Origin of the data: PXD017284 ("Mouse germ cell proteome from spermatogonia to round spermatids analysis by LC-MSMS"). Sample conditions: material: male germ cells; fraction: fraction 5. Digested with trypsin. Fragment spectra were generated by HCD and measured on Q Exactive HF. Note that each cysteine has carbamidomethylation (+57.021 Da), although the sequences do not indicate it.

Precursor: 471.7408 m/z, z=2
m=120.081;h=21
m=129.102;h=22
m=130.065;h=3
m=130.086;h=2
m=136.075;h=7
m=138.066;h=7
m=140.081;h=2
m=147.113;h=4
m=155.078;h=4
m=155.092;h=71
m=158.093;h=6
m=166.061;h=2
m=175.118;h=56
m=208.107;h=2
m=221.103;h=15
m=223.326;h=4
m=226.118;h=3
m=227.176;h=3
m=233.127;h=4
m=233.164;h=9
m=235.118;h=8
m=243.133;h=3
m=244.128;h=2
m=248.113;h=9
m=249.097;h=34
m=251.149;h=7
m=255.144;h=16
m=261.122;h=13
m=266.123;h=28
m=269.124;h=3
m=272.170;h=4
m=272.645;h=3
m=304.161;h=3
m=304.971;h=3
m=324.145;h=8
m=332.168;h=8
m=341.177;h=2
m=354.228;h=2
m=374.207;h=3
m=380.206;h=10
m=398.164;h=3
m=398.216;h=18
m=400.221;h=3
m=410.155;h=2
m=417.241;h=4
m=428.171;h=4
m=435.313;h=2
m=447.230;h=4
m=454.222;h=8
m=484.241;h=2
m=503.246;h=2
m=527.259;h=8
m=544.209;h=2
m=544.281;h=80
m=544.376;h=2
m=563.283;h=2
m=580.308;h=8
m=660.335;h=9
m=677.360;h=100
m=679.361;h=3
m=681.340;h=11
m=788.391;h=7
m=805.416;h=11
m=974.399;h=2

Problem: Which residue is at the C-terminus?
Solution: R = arginine.

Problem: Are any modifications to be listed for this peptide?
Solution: No, nothing to report.

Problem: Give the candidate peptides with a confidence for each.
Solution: HQYLPER [strong, 85%]

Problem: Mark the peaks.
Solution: 136.075 (immonium Y); 158.093 (y1-NH3); 175.118 (y1); 248.113 (b2-H2O); 249.097 (b2-NH3); 266.123 (b2); 304.161 (y2); 374.207 (int(YLP)); 503.246 (int(YLPE)); 660.335 (y5-NH3); 677.360 (y5); 788.391 (y6-NH3); 805.416 (y6)

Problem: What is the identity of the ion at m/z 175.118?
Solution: That peak, m/z 175.118, is y1: the last residue (R), charge 1+.

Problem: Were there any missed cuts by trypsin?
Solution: Count: 0.